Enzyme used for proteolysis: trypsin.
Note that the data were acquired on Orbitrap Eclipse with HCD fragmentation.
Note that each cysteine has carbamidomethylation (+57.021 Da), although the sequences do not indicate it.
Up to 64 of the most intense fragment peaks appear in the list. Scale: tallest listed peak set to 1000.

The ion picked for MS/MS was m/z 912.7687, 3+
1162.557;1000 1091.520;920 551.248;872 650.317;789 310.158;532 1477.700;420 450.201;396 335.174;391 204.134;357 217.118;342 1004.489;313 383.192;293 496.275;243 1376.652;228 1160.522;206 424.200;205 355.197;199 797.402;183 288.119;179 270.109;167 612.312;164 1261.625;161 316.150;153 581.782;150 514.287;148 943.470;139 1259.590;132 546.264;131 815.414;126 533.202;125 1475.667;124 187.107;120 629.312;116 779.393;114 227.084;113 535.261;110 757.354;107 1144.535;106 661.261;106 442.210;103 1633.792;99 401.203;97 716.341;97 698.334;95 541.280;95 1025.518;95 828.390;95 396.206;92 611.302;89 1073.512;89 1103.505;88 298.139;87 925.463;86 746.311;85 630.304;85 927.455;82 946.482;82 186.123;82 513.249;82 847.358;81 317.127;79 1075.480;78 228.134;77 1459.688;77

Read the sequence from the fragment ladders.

With m/z 912.7687 and charge 3+, the precursor has a neutral mass of 2735.284 Da.

y series, C-terminal end first, starting from the mass of water plus a proton (19.018):
y2 204.134: +185.116 = a gap that fits G + K (order open)
y3 335.174: +131.040 = M
y4 450.201: +115.027 = D
y5 551.248: +101.047 = T
y6 650.317: +99.069 = V
y7 1004.489: +354.172 = K(+226.08)
y8 1091.520: +87.031 = S
y9 1162.557: +71.037 = A
y10 1261.625: +99.068 = V
y11 1376.652: +115.027 = D
y12 1477.700: +101.048 = T
y(n) 1633.792: +156.092 = a gap that fits R, or G + V (order open)
From the last y ion to the whole peptide (MH+): 1102.50 = an unassigned stretch

b series from the N-terminal end, starting value H+ (1.007):
b(n) 288.119: +287.112 = a gap that fits T + W (order open)
b(n) 401.203: +113.084 = L/I
b(n) 514.287: +113.084 = L/I
b(n) 629.312: +115.025 = D
b(n) 716.341: +87.029 = S
b(n) 815.414: +99.073 = V
b(n) 943.470: +128.056 = Q
b(n) 1103.505: +160.035 = C(+57.02)
b(n) 1160.522: +57.017 = G
b(n) 1259.590: +99.068 = V
b(n) 1475.667: +216.077 = a gap that fits D + T, or E + S (order open)

Sequence with mass gaps: <287.112>LLDSVQCGVTDVASK(bio)VTDM<185.116>. Leu and Ile weigh the same, so both are written L.

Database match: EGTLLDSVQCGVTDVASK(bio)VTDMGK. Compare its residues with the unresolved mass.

The gap of 287.112 is EGT, calculated 287.112.
The gap of 185.116 is GK, calculated 185.116.
The whole peptide comes to 2735.282 Da, against 2735.284 measured.

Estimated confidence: strong
Annotated peaks:
| m/z | ion |
|---|---|
| 1162.557 | y9 |
| 1091.520 | y8 |
| 551.248 | y5 |
| 650.317 | y6 |
| 1477.700 | y12 |
| 450.201 | y4 |
| 335.174 | y3 |
| 204.134 | y2 |
| 1004.489 | y7 |
| 383.192 | b4-H2O |
| 496.275 | b5-H2O |
| 1376.652 | y11 |
| 1160.522 | b11 |
| 424.200 | SK(bio)-H2O internal |
| 797.402 | b8-H2O |
| 288.119 | b3 |
| 270.109 | b3-H2O |
| 612.312 | VASK(bio) internal |
| 1261.625 | y10 |
| 316.150 | LDS internal |
| 581.782 | y9^2 |
| 514.287 | b5 |
| 943.470 | b9 |
| 1259.590 | b12 |
| 546.264 | y8^2 |
| 815.414 | b8 |
| 1475.667 | b14 |
| 187.107 | y2-NH3 |
| 629.312 | b6 |
| 442.210 | SK(bio) internal |
| 1633.792 | y14 |
| 401.203 | b4 |
| 716.341 | b7 |
| 698.334 | b7-H2O |
| 541.280 | SK(bio)V internal |
| 611.302 | b6-H2O |
| 1073.512 | y8-H2O |
| 1103.505 | b10 |
| 298.139 | LDS-H2O internal |
| 925.463 | b9-H2O |
| 186.123 | y2-H2O |
| 513.249 | ASK(bio) internal |
| 317.127 | CGV internal |
| 228.134 | VQ internal |
| 1459.688 | y12-H2O |